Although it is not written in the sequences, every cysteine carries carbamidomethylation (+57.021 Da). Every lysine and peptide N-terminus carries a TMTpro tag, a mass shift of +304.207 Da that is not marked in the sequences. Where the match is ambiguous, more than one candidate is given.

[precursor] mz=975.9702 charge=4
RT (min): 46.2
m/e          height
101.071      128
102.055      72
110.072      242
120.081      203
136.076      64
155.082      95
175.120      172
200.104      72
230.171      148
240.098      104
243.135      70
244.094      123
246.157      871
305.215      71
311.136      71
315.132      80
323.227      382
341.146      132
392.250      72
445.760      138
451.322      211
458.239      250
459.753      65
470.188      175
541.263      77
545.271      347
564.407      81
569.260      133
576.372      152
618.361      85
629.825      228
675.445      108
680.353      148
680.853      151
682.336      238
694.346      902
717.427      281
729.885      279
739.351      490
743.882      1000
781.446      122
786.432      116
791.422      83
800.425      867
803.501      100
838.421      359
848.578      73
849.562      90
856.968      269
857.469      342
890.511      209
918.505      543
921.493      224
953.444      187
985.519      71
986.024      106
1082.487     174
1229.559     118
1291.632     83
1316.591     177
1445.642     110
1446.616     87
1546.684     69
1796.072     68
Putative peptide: FLSEHPGGEEVLLEQAGADATESFEDVGHSPDAR
Conf.: very strong
Backbone bonds with an ion: 22 of 33
Precursor neutral mass: 3899.852 Da
Annotation: {"101.071": "Imm-Q", "102.055": "Imm-E", "110.072": "Imm-H", "120.081": "Imm-F", "155.082": "internal PG", "175.120": "y1", "200.104": "internal QA", "243.135": "internal LE", "244.094": "internal GGE", "246.157": "y2", "305.215": "whole tag", "315.132": "internal AGAD", "341.146": "internal PGGE", "458.239": "y4", "459.753": "b5^2", "470.188": "internal PGGEE", "545.271": "y5", "569.260": "internal PGGEEV", "629.825": "b9^2", "682.336": "y6", "694.346": "b10^2", "739.351": "y7", "743.882": "b11^2", "781.446": "b4", "791.422": "b12-18^2", "800.425": "b12^2", "838.421": "y8", "856.968": "b13^2", "857.469": "b13^2 isotope", "890.511": "a5", "918.505": "b5", "921.493": "b14^2", "953.444": "y9", "985.519": "b15^2", "986.024": "b15^2 isotope", "1082.487": "y10", "1229.559": "y11", "1316.591": "y12", "1445.642": "y13", "1546.684": "y14"}

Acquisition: The sample was prepared from Mus musculus. Experimental condition: material: medial prefrontal cortex. Proteins were subjected to digestion with trypsin. Instrument of acquisition: Orbitrap Fusion Lumos.